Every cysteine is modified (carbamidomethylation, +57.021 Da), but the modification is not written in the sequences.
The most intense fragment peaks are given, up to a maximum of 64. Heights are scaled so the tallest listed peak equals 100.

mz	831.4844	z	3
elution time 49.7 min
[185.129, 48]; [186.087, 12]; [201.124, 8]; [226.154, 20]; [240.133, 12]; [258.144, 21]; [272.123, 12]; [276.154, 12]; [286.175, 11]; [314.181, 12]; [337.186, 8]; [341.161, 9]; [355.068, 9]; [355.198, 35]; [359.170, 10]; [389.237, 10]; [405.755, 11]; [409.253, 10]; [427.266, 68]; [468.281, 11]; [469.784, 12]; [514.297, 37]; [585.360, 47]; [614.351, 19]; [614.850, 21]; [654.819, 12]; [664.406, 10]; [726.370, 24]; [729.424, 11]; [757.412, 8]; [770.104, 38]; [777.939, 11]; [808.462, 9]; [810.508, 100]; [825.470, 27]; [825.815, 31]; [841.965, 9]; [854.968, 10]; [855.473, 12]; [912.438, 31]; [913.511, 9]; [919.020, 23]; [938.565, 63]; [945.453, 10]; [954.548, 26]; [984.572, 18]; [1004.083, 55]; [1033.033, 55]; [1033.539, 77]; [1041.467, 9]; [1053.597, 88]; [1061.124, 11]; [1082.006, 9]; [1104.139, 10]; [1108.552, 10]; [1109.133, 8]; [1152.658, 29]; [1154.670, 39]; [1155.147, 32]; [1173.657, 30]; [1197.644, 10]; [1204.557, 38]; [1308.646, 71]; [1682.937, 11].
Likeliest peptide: ALTSLGLKEAKDLVDGAPKPVLEK
Assignment confidence: 99%
Could also be: n/a
Molecular formula: C112H194N28O35 | Error: +2.1 ppm | Backbone bonds with an ion: 15 of 23 | From protein: Large ribosomal subunit protein bL12 (rplL, Q0RRT2) | Position in protein: 84-107 | Protein's organism: Frankia alni | Residues the ladder does not order: A1-L2, S4-L5, G6-L7, E9-A10, K11-D12, G16-A17, P18-K19, P20-V21
Peak annotations: y(2) at 276.154, y(3) at 389.237, y(5) at 585.360, y(7) at 810.508, y(7)++ at 405.755, y(9) at 938.565, y(9)++ at 469.784, y(10) at 1053.597, y(11) at 1152.658, y(16)++ at 854.968, y(17)++ at 919.020, y(19)++ at 1004.083, y(21)++ at 1104.139, y(22)++ at 1154.670, y(22)+++ at 770.104, b(2) at 185.129, b(3) at 286.175, b(10) at 984.572, b(12)++ at 614.351, b(15)++ at 777.939, b(17) at 1682.937, b(17)++ at 841.965, b(19)++ at 954.548, b(22)++ at 1109.133, b(23)++ at 1173.657, y(2)-H2O at 258.144, b(4)-H2O at 355.198, b(5)-H2O at 468.281, parent-H2O+++ at 825.470, parent-NH3+++ at 825.815, internal SL at 201.124, internal PK at 226.154, internal VDG at 272.123, internal PKPVLE at 664.406, b(12)++ isotope at 614.850, y(16)++ isotope at 855.473

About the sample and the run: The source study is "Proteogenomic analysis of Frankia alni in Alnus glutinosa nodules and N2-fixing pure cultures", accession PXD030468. Origin (species): Frankia alni. Sample conditions: strain: ACN14a. The proteins were cleaved with trypsin. Measurements were performed with Q Exactive HF as the instrument.